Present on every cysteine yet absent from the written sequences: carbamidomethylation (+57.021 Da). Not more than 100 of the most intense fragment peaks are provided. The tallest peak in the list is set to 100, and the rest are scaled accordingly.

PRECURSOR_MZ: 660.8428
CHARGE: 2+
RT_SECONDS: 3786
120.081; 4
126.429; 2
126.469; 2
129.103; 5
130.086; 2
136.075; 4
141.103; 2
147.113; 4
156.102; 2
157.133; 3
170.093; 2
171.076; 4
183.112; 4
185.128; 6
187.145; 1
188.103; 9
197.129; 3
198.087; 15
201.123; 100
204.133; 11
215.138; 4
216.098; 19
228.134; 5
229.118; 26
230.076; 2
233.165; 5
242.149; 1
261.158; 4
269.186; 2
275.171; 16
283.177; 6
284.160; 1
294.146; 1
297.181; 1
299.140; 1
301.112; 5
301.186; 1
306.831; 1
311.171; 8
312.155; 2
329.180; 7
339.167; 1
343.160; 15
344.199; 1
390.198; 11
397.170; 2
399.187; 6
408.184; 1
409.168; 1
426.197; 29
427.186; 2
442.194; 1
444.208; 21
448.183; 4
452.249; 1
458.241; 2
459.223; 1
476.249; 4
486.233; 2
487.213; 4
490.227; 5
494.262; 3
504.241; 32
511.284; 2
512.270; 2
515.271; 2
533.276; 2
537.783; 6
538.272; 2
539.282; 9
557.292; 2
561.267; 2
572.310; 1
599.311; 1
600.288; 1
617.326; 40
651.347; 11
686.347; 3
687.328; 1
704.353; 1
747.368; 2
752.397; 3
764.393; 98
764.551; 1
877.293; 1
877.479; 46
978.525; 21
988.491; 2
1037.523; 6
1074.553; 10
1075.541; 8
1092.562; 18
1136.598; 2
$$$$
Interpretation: DINTLFINDAGK
Confidence: 0.99
Runners-up: n/a
Modified residues: none
Calculated monoisotopic mass: 1319.6721 Da
Precursor error: -0.8 ppm
Cleavages seen: 10 of 11
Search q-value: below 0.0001
Protein's organism: Sordaria macrospora
Measured neutral mass: 1319.671 Da
Order not shown by the fragments: D1-I2
What each peak is:
ion	m/z
immonium F	120.081
y(1)-H2O	129.103
y(1)-NH3	130.086
y(1)	147.113
int(TL-CO)	187.145
int(NT-CO)	188.103
int(TL-H2O)	197.129
int(NT-H2O)	198.087
a(2)	201.123
y(2)	204.133
int(TL)	215.138
int(NT)	216.098
int(IN)	228.134
b(2)	229.118
int(ND)	230.076
int(LF-CO)	233.165
int(LF)	261.158
y(3)	275.171
int(NDA)	301.112
int(INT-H2O)	311.171
int(INT)	329.180
b(3)	343.160
y(4)	390.198
b(4)-H2O	426.197
b(4)-NH3	427.186
b(4)	444.208
int(NTLF)	476.249
y(5)-H2O	486.233
y(5)-NH3	487.213
int(FIND)	490.227
y(5)	504.241
y(10)-H2O++	537.783
y(10)-NH3++	538.272
b(5)-H2O	539.282
b(5)	557.292
y(6)-H2O	599.311
y(6)	617.326
b(6)-H2O	686.347
b(6)-NH3	687.328
y(7)-NH3	747.368
y(7)	764.393
y(8)	877.479
y(9)	978.525
y(10)-H2O	1074.553
y(10)-NH3	1075.541
y(10)	1092.562

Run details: Sampled organism(s): Sordaria macrospora. Sample details: strain: R19027 (wild type); genotype: wild type; genome: PRJNA391581; material: mycelium; time: 7 days; medium: BMM liquid medium; method: trypsin digestion, pH 8. Digestion enzyme: trypsin.